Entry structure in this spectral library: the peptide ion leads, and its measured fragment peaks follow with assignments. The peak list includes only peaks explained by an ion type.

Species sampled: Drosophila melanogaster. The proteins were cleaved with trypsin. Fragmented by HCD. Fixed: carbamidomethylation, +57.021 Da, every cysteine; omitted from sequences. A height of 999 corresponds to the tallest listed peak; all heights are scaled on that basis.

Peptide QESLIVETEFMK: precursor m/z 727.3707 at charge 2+
101.072 191 [a1]
102.056 81 [E immonium]
104.054 79 [M immonium]
120.082 241 [F immonium]
129.103 242 [y1-18]
130.087 125 [y1-17]
147.113 293 [y1]
173.129 144 [int SL-28]
201.124 144 [int SL]
213.088 201 [int ET-18]
229.119 149 [int VE]
230.115 346 [a2]
231.099 77 [int ET]
240.099 257 [b2-18]
241.083 149 [b2-17]
258.110 395 [b2]
278.155 210 [y2]
327.131 209 [b3-18]
328.115 207 [b3-17]
345.142 163 [b3]
378.167 95 [int TEF]
425.223 317 [y3]
440.215 271 [b4-18]
441.199 347 [b4-17]
458.227 83 [b4]
553.300 128 [b5-18]
655.315 313 [y5]
718.363 132 [precursor-18^2]
718.866 156 [precursor-18^2+i]
766.347 104 [y6-18]
781.411 89 [b7-18]
784.357 499 [y6]
883.427 999 [y7]
996.511 531 [y8]
1011.505 119 [b9-18]
1109.594 115 [y9]
1158.571 114 [b10-18]
1196.631 338 [y10]
Confidence in the match: 0.99

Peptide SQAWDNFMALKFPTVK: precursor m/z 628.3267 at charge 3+
101.072 111 [Q immonium]
104.053 111 [M immonium]
120.082 532 [F immonium]
129.103 671 [y1-18]
130.087 200 [y1-17]
147.114 413 [y1]
159.092 314 [W immonium]
199.072 219 [b2-17]
216.099 999 [b2]
246.182 216 [y2]
287.136 326 [b3]
373.152 144 [int AWD]
377.147 141 [int DNF]
426.275 101 [y4-18]
444.284 487 [y4]
573.342 148 [y5-18]
591.352 546 [y5]
719.447 257 [y6]
832.530 309 [y7]
903.571 299 [y8]
1034.611 452 [y9]
Confidence in the match: 0.99

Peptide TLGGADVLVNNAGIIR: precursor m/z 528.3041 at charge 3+
175.120 433 [y1]
187.145 999 [a2]
215.140 231 [b2]
271.177 121 [y2-17]
288.204 153 [y2]
301.115 238 [int GGAD]
458.308 559 [y4]
497.235 110 [b6-18]
596.304 245 [b7-18]
614.317 219 [b7]
643.388 298 [y6]
709.396 163 [b8-18]
740.409 328 [y7-17]
757.435 959 [y7]
856.501 270 [y8]
Confidence in the match: 0.99

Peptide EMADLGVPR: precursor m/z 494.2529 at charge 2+
102.056 67 [a1]
104.054 41 [M immonium]
112.088 32 [R-17 immonium]
159.077 43 [int AD-28]
175.120 166 [y1]
187.072 94 [int AD]
201.124 79 [int DL-28]
229.120 23 [int DL]
233.096 370 [a2]
243.081 141 [b2-18]
254.151 31 [int GVP]
255.146 232 [y2-17]
261.091 109 [b2]
272.173 496 [y2]
286.140 25 [int DLG]
314.119 144 [b3-18]
318.113 32 [int MAD]
357.180 25 [int ADLG]
371.242 101 [y3]
428.264 999 [y4]
429.145 230 [b4-18]
541.348 659 [y5]
599.253 47 [b6-18]
638.366 22 [y6-18]
656.375 388 [y6]
709.403 37 [y7-18]
727.413 584 [y7]
858.454 25 [y8]
Confidence in the match: 0.99